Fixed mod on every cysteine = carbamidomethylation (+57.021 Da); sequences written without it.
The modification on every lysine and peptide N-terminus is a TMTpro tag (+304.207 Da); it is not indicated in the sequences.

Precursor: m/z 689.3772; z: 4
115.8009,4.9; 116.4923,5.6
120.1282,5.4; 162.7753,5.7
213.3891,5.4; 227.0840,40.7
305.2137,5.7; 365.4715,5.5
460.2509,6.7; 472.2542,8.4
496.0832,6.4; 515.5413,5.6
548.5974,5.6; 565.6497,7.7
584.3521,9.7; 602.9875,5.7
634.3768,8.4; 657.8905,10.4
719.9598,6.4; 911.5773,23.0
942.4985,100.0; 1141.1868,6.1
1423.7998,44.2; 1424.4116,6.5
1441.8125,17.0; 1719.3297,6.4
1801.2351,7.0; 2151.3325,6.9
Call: SKSPASTSSVNGTPGSQLSTPR
Est. probability: 0.60
Competing matches: anything else (0.40)
Neutral mass: 2753.480 Da
Annotated peaks: 942.4985 y9 | 1423.7998 b9-H2O | 911.5773 b3 | 1441.8125 b9 | 634.3768 b7++ | 460.2509 y4 | 305.2137 intact tag

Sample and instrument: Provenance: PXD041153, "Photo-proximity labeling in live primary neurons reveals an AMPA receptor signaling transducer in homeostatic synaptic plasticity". The analysed material came from Rattus norvegicus. Photo-proximity labeling with antibody-conjugated flavin photocatalysts was used in live primary rat neurons to biotinylate and recover proteins near the GluA1 subunit of AMPA receptors. Enriched proteins were quantified by TMT multiplexed proteomics to find interactors, leading to a calcium sensor involved in homeostatic plasticity. Sample details: material: primary neurons. Enzymatic digestion was performed using trypsin. The mass spectrometer was Orbitrap Exploris 480. The software merged each recognised isotope cluster into one peak at charge 1.